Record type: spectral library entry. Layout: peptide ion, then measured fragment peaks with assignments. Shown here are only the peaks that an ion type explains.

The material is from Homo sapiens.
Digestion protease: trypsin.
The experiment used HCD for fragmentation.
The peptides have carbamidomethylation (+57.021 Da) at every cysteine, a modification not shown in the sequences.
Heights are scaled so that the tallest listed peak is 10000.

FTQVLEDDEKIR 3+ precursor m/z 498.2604
mz=101.071 int=1407 imm Q
mz=102.055 int=765 imm E
mz=112.087 int=163 imm R-NH3
mz=120.081 int=10000 imm F
mz=129.112 int=123 imm R
mz=158.093 int=277 y1-NH3+
mz=175.119 int=1925 y1+
mz=185.165 int=1244 int(VL-CO)
mz=200.139 int=1458 y3-NH3++
mz=212.104 int=349 int(TQ-H2O)
mz=213.160 int=488 int(VL)
mz=215.139 int=775 int(LE-CO)
mz=217.081 int=137 int(ED-CO)
mz=221.128 int=2791 a2+
mz=228.133 int=688 int(QV)
mz=230.113 int=1553 int(TQ)
mz=243.133 int=878 int(LE)
mz=245.077 int=131 int(ED)
mz=249.123 int=845 b2+
mz=264.168 int=786 y4-H2O++
mz=288.203 int=644 y2+
mz=329.183 int=348 int(TQV)
mz=330.686 int=283 y5++
mz=359.172 int=460 b3-H2O+
mz=388.199 int=582 y6++
mz=416.298 int=731 y3+
mz=443.716 int=974 y7-H2O++
mz=452.720 int=535 y7++
mz=509.264 int=2005 y8++
mz=545.343 int=859 y4+
mz=558.798 int=737 y9++
mz=613.820 int=1437 y10-H2O++
mz=614.318 int=1637 y10-NH3++
mz=622.821 int=123 y10++
mz=660.369 int=865 y5+
mz=673.349 int=395 y11++
mz=775.394 int=1654 y6+
mz=886.421 int=381 y7-H2O+
mz=904.435 int=2137 y7+
mz=1017.518 int=2243 y8+
mz=1116.583 int=664 y9+
Posterior probability: 99%